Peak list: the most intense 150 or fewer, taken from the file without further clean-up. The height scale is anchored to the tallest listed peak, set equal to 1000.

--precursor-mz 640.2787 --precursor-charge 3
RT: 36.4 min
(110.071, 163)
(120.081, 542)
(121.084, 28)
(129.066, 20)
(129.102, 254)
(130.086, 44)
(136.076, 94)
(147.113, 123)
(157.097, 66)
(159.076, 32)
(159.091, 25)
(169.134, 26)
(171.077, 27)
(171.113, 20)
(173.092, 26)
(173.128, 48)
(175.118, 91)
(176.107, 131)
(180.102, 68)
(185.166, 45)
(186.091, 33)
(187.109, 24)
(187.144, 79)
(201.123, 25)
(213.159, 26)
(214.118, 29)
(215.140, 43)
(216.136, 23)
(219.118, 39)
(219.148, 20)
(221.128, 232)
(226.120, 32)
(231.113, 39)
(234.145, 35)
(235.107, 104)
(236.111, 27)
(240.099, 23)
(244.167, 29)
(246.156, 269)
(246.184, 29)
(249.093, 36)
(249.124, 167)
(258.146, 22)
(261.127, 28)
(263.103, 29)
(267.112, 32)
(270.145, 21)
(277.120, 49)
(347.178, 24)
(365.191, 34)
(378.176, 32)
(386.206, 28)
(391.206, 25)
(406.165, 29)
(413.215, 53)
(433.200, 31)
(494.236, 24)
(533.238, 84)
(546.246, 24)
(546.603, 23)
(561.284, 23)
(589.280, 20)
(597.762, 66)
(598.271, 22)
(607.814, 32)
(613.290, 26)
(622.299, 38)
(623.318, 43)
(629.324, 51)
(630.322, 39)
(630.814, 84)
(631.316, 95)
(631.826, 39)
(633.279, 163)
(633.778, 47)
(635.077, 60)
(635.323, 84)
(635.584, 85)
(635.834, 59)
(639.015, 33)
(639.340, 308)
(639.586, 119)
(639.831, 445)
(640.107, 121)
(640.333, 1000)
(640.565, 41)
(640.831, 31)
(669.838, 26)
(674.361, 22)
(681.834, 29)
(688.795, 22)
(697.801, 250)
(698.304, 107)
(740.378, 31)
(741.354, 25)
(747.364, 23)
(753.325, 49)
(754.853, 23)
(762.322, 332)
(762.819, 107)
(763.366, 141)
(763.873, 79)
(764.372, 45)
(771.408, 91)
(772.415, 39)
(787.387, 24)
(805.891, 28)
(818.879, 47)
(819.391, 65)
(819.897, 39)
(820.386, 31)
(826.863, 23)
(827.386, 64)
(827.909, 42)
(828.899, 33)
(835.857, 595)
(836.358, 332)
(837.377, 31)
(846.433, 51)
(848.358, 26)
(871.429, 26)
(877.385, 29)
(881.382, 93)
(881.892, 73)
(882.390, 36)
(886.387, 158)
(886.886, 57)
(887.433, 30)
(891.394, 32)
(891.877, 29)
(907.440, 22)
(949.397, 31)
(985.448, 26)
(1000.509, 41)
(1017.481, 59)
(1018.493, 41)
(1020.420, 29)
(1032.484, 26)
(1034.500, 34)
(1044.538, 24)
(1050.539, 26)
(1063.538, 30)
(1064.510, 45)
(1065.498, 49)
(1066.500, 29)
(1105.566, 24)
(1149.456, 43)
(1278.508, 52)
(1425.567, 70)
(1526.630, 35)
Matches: {"FTFEEAEAEC[+57.0215]TSRDAR": "high"}
Molecular formula: C79H119N23O31S
Calculated mass: 1917.8163 Da
Error: -1.1 ppm
Intensity explained: 34%
Source protein: Versican core protein (Vcan, Q62059)
Location: 261-276
Taxon: Mus musculus
Measured neutral mass: 1917.814 Da
Peak labels: 835.86 [y_14 2+], 120.08 [imm F], 836.36 [y_14 2+ isotope], 762.32 [y_13 2+], 246.16 [y_2], 697.80 [y_12 2+], 221.13 [a_2], 249.12 [b_2], 633.28 [y_11 2+], 886.39 [y_15 2+], 698.30 [y_12 2+ isotope], 762.82 [y_13 2+ isotope], 175.12 [y_1], 533.24 [y_9 2+], 597.76 [y_10 2+], 886.89 [y_15 2+ isotope], 277.12 [int. FE], 633.78 [y_11 2+ isotope], 231.11 [b_2-H2O], 433.20 [y_7 2+], 121.08 [imm F isotope], 688.80 [y_12-H2O 2+]

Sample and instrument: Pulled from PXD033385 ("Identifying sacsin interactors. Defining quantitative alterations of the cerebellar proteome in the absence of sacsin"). Species listed for the study: Homo sapiens and Mus musculus. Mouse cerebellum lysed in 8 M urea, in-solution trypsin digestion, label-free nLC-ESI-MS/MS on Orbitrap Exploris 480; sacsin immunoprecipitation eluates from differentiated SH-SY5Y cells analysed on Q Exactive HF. Sample details: strain: C57BL/6; material: cerebellum; genotype: Sacs knockout; extract: whole tissue lysate (8 M urea); method: Orbitrap Exploris 480. Proteins were proteolysed with trypsin. Fragmentation was done with HCD.